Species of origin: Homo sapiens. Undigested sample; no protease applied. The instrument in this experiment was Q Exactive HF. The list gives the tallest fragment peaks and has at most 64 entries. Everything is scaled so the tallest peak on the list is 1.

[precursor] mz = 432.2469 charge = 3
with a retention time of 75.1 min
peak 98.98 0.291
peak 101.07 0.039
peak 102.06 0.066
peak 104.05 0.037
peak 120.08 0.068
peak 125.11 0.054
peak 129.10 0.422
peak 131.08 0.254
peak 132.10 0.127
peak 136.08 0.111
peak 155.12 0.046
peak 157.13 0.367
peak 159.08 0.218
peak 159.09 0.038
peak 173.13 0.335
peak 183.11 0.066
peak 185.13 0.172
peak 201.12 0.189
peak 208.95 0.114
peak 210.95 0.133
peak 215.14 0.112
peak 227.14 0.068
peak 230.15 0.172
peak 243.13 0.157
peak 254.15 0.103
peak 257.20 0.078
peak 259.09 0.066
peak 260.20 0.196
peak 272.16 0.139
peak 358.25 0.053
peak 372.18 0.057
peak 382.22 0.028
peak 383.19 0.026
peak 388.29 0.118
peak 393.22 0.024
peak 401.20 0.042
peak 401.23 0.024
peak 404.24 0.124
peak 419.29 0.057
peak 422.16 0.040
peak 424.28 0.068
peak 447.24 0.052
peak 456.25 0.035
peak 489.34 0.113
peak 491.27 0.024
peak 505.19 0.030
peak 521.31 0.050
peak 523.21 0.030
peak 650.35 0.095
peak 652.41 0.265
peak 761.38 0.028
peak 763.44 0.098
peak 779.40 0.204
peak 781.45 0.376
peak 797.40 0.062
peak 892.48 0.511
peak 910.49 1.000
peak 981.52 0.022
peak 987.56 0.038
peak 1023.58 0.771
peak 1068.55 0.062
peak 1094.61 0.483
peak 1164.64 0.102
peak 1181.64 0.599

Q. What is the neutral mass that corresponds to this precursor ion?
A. Result 1293.719 Da; calc: (m/z − 1.00728) × 3.

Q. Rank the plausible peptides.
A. LSALEEYTKKL
Est. probability: 99%

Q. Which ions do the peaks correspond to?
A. 102.06 -> immonium E | 131.08 -> int SA-CO | 132.10 -> y1+ | 136.08 -> immonium Y | 157.13 -> int AL-CO | 159.08 -> int SA | 173.13 -> a2+ | 183.11 -> b2-H2O+ | 185.13 -> int AL | 201.12 -> b2+ | 215.14 -> int LE-CO | 230.15 -> int TK | 243.13 -> int LE | 254.15 -> b3-H2O+ | 257.20 -> int KK | 259.09 -> int EE | 260.20 -> y2+ | 272.16 -> b3+ | 358.25 -> int TKK | 372.18 -> int LEE | 382.22 -> y6-H2O++ | 388.29 -> y3+ | 393.22 -> int YTK | 401.20 -> int SALE | 422.16 -> int EEY | 489.34 -> y4+ | 521.31 -> int YTKK | 523.21 -> int EEYT | 652.41 -> y5+ | 763.44 -> y6-H2O+ | 781.45 -> y6+ | 892.48 -> y7-H2O+ | 910.49 -> y7+ | 1023.58 -> y8+ | 1094.61 -> y9+ | 1181.64 -> y10+

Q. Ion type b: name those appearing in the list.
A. b2 and b3.